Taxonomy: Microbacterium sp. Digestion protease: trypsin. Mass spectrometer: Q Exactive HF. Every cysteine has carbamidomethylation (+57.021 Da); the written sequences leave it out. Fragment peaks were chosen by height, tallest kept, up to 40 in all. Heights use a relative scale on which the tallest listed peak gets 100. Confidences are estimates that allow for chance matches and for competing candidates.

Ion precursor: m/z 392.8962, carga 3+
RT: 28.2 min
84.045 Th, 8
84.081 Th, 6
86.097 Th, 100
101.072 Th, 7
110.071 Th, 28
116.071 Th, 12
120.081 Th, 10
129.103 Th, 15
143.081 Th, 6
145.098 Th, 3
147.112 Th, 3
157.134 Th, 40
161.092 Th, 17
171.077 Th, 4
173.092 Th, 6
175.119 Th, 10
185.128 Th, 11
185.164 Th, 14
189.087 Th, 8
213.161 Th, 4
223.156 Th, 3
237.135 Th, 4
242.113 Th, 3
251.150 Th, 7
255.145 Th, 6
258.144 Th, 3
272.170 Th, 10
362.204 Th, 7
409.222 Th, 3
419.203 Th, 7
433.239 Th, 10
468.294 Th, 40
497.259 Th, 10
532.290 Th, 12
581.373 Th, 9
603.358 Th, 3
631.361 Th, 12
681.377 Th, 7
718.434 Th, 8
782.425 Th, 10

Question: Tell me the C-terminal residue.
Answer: Lysine (K).

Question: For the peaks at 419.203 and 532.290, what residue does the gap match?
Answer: Observed 113.087, residue mass 113.084, matched to leucine or isoleucine (L/I).

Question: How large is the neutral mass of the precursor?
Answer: The calculation (m/z − 1.00728) × 3 returns 1175.667 Da.

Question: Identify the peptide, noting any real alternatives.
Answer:
1) FRDLVIASQK, 99%

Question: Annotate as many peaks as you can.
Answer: 84.045 (Imm-Q-17), 84.081 (Imm-K-17), 86.097 (Imm-L/I), 101.072 (Imm-Q), 120.081 (Imm-F), 129.103 (y1-18), 147.112 (y1), 173.092 (y3-17^2), 258.144 (y2-17), 362.204 (y3), 419.203 (b3), 433.239 (y4), 532.290 (b4), 603.358 (a5), 631.361 (b5)